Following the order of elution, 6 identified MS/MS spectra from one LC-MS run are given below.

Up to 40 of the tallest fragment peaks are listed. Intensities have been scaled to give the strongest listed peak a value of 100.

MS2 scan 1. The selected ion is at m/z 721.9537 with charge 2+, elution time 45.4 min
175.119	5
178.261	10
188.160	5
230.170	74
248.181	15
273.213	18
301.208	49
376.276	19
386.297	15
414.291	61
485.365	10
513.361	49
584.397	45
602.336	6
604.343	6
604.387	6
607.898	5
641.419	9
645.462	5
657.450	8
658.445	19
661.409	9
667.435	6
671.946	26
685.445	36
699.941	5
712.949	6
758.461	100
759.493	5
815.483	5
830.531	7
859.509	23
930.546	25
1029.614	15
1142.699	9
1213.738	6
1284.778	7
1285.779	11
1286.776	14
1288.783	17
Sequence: (+229.16)-ALVATPGK(+100.02)K(+229.16)
Certainty: 90%
Molecular formula: C60[13C]8H117N13[15N]2O18 | Precursor error: +1.3 ppm
Matched peaks: 230.17 intact tag, 273.21 a1, 301.21 b1, 376.28 y1, 386.30 a2, 414.29 b2, 485.37 a3, 513.36 b3, 584.40 b4, 604.39 y2, 657.45 a5, 661.41 y3, 667.44 b5-H2O, 685.45 b5, 712.95 parent-H2O++, 758.46 y4, 859.51 y5, 930.55 y6, 1029.61 y7, 1142.70 y8

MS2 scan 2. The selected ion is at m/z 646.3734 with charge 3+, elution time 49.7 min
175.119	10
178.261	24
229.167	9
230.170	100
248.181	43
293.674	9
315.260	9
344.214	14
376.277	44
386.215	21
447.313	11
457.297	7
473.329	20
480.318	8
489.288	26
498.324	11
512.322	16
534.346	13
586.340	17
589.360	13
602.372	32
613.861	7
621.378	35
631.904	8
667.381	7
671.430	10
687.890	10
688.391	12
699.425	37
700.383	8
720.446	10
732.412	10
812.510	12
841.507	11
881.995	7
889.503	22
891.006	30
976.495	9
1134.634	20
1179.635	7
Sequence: (+229.16)-NLENFEK(+229.16)PEK(+229.16) at M+2
Certainty: 90%
Molecular formula: C79[13C]12H146N17[15N]3O25
Matched peaks: 230.17 intact tag, 344.21 b1, 376.28 y1, 457.30 b2, 480.32 y4++, 586.34 b3, 602.37 y3, 667.38 b7++, 700.38 b4, 976.50 b6
Another precursor seems to contribute: (+229.16)-STAPILSTNTVSSAK(+229.16) [z=3] - 447.31 y2, 489.29 b3, 534.35 y3, 621.38 y4, 699.43 b5, 720.45 y5, 812.51 b6

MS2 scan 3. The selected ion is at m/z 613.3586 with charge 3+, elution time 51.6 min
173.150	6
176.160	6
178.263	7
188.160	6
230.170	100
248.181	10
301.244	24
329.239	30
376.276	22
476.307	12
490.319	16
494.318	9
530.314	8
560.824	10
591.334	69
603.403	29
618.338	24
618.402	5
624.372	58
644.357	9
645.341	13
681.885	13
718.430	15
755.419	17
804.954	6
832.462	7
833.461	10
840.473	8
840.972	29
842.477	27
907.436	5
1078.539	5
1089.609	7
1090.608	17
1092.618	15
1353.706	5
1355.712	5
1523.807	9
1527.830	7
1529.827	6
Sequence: (+229.16)-VFN(+0.98)GK(+229.16)DDINK(+229.16)
Certainty: 99%
Molecular formula: C74[13C]12H139N16[15N]3O24 | Precursor error: -0.8 ppm
Matched peaks: 230.17 intact tag, 301.24 a1, 329.24 b1, 376.28 y1, 476.31 b2, 490.32 y2, 530.31 internal N(+0.98)GK(+229.16), 560.82 b6++, 591.33 b3, 603.40 y3, 618.34 b7++, 624.37 y7++, 645.34 internal N(+0.98)GK(+229.16)D, 681.89 y8++, 718.43 y4, 755.42 y9++, 833.46 y5

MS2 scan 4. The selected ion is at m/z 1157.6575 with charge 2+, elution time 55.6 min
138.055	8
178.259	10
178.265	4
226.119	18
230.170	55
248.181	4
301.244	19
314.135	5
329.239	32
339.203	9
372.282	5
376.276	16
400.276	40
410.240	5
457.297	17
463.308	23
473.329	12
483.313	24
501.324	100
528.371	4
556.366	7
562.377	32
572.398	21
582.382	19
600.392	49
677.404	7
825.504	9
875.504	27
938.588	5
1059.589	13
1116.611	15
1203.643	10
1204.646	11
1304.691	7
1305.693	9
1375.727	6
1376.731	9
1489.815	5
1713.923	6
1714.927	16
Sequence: (+229.16)-VATVPQLATSGPSPTDVSK(+229.16) at M+1
Certainty: 99%
Molecular formula: C96[13C]8H175N23[15N]2O33
Matched peaks: 226.12 internal PQ, 230.17 intact tag, 301.24 a1, 314.14 internal PTD, 329.24 b1, 339.20 internal PQL, 372.28 a2, 376.28 y1, 400.28 b2, 410.24 internal PQLA, 463.31 y2, 473.33 a3, 483.31 b3-H2O, 501.32 b3, 562.38 y3, 572.40 a4, 582.38 b4-H2O, 600.39 b4, 677.40 y4, 825.50 b6, 875.50 y6, 938.59 b7, 1059.59 y8, 1116.61 y9, 1203.64 y10, 1204.65 y10 isotope, 1304.69 y11, 1305.69 y11 isotope, 1375.73 y12, 1376.73 y12 isotope, 1713.92 y15, 1714.93 y15 isotope

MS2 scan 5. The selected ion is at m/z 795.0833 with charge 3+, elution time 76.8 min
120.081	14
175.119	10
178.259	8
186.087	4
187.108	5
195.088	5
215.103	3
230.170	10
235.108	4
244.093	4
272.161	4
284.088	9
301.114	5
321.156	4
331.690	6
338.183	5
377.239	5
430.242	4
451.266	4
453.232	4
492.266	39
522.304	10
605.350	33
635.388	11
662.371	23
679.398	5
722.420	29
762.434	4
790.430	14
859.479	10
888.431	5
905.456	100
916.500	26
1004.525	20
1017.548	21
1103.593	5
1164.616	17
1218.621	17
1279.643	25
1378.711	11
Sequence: (+229.16)-FDLGQDVVDFTGHSLALYR at M+1
Certainty: 99%
Molecular formula: C106[13C]4H165N26[15N]O32
Matched peaks: 120.08 imm F, 175.12 y1, 186.09 internal GQ, 187.11 internal DV-CO, 195.09 internal GH, 215.10 internal DV, 230.17 intact tag, 244.09 internal QD, 272.16 internal SLA, 301.11 internal GQD, 321.16 y2-NH3, 338.18 y2, 377.24 b1, 430.24 y7++, 451.27 y3, 492.27 b2, 522.30 y4, 605.35 b3, 635.39 y5, 662.37 b4, 722.42 y6, 762.43 a5, 790.43 b5, 859.48 y7, 888.43 b6-NH3, 905.46 b6, 916.50 y8, 1004.53 b7, 1017.55 y9, 1103.59 b8, 1164.62 y10, 1218.62 b9, 1279.64 y11, 1378.71 y12

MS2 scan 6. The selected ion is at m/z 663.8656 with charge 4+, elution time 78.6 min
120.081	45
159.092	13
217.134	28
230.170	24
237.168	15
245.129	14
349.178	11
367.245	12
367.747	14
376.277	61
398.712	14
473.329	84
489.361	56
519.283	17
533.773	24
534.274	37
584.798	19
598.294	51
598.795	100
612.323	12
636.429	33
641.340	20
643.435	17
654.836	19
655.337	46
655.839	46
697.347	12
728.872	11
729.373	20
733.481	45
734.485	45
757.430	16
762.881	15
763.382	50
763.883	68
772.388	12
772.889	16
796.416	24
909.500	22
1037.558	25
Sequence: (+229.16)-EIIGDHGDEIFSVFGAPFLK(+229.16) at M+3
Certainty: 90%
Molecular formula: C119[13C]8H191N25[15N]2O34
Matched peaks: 120.08 imm F, 230.17 intact tag, 367.25 y4++, 367.75 y4++ isotope, 376.28 y1, 489.36 y2, 533.77 b8++, 534.27 b8++ isotope, 598.29 b9++, 598.80 b9++ isotope, 636.43 y3, 654.84 b10++, 655.34 b10++ isotope, 655.84 b10++ 2nd isotope, 733.48 y4, 734.49 y4 isotope, 757.43 b5, 762.88 b12-H2O++, 763.38 b12-H2O++ isotope, 763.88 b12-H2O++ 2nd isotope
Another precursor seems to contribute: (+229.16)-HTDNVIQWLNAMDEIGLPK(+229.16) [z=4] - 473.33 y2, 643.44 y4, 697.35 b4, 796.42 b5, 909.50 b6, 1037.56 b7

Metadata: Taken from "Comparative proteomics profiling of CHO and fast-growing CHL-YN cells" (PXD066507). Species: Cricetulus griseus. Conditions of this sample: tmt channels: CHO-K1-IgG cells, CHL-YN-IgG cells, lung tissue (triplicates); fraction: 12. The protease used was trypsin. Spectra were acquired by HCD fragmentation; the instrument was Orbitrap Fusion Lumos.